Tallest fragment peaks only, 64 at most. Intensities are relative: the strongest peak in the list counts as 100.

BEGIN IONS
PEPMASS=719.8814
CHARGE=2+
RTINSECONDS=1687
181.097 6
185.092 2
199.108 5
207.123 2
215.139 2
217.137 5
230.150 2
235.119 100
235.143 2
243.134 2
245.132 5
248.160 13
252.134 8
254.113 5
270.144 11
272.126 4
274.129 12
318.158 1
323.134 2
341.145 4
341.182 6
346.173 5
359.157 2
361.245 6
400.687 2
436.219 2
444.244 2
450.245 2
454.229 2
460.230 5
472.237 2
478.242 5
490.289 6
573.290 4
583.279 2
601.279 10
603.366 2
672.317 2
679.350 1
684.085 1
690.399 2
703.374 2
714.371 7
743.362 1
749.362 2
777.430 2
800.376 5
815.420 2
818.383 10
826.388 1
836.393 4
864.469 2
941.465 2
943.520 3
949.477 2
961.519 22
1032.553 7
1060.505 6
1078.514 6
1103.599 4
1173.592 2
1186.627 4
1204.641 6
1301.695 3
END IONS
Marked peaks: y2 at 248.160; y3 at 361.245; y4 at 490.289; y5 at 603.366; y6 at 690.399; y7 at 777.430; y8 at 864.469; y9 at 961.519; y10 at 1032.553; y11 at 1103.599; y12 at 1204.641; y13 at 1301.695; b2 at 235.119; b5 at 478.242; b8 at 749.362; b9 at 836.393; b10 at 949.477; b11 at 1078.514; y2-H2O at 230.150; y9-H2O at 943.520; y12-H2O at 1186.627; b3-H2O at 318.158; b5-H2O at 460.230; b9-H2O at 818.383; b11-H2O at 1060.505; b12-H2O at 1173.592; a2 at 207.123; a5 at 450.245; int. PT-H2O at 181.097; int. PS at 185.092; int. PT at 199.108; int. LT at 215.139; int. LE at 243.134; int. PTA-H2O at 252.134; int. PSS-H2O at 254.113; int. PTA at 270.144; int. PSS at 272.126; int. PTAA at 341.182; int. PSSS at 359.157; int. PSSSL at 472.237; int. PSSSLE at 601.279
Call: HPTAAPSSSLELTK
Assignment confidence: secure, 99%
Modified residues: none
Theoretical neutral mass: 1437.7464 Da
Error: +1.3 ppm
Cleavages seen: 12 of 13
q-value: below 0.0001
Protein's organism: Leishmania mexicana
Order not fixed by the main ion series: T13-K14

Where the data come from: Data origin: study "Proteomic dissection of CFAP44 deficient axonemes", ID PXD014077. Sample organism: Leishmania mexicana MHOM/GT/2001/U1103. Sample details: strain: MHOM/GT/2001/U1103 Cas9 T7; material: flagellar skeletons (axonemes) of promastigotes; genotype: parental (Cas9 T7); extract: detergent- and salt-insoluble flagellar skeleton fraction. Digested with trypsin. MS/MS on Q Exactive, fragmentation by HCD.